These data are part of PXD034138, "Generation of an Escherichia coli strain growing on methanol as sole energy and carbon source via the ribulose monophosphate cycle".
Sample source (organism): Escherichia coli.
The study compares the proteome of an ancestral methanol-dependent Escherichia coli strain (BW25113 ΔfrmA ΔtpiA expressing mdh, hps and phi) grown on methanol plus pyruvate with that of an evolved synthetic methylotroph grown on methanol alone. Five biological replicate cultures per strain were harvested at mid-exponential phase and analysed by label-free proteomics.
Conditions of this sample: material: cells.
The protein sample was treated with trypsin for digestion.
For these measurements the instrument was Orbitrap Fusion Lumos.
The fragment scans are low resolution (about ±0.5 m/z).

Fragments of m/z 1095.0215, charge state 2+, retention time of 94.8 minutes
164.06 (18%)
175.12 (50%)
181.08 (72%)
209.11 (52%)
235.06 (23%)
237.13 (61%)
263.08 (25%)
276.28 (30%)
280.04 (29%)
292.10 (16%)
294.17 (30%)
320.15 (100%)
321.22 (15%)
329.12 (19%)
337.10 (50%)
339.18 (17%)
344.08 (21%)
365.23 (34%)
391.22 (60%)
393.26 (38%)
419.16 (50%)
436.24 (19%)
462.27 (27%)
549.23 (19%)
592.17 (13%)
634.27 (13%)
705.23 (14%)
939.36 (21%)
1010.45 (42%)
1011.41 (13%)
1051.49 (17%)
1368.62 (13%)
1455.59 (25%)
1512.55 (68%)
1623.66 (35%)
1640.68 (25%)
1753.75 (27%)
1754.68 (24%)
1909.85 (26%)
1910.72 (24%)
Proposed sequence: [Carbamyl]-HVGVLQGSTQEAYANETWR
Chance of being right: 0.90
Modified residues: carbamylation on the N-terminus | Formula: C94H141N29O32 | Error: -0.6 ppm | Share of listed intensity explained: 54% | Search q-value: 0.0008 | Organism: Escherichia coli | Neutral mass: 2188.028 Da
Ions assigned:
- y1, 175.12
- b1, 181.08
- b2-17, 263.08
- b2, 280.04
- b3, 337.10
- y2-17, 344.08
- b4, 436.24
- y3, 462.27
- b5, 549.23
- y10^2, 634.27
- y5, 705.23
- y7, 939.36
- y8, 1010.45
- y8 isotope, 1011.41
- y11, 1368.62
- y12, 1455.59
- y13, 1512.55
- y14-17, 1623.66
- y14, 1640.68
- y15, 1753.75
- y15 isotope, 1754.68
- y17, 1909.85
- y17 isotope, 1910.72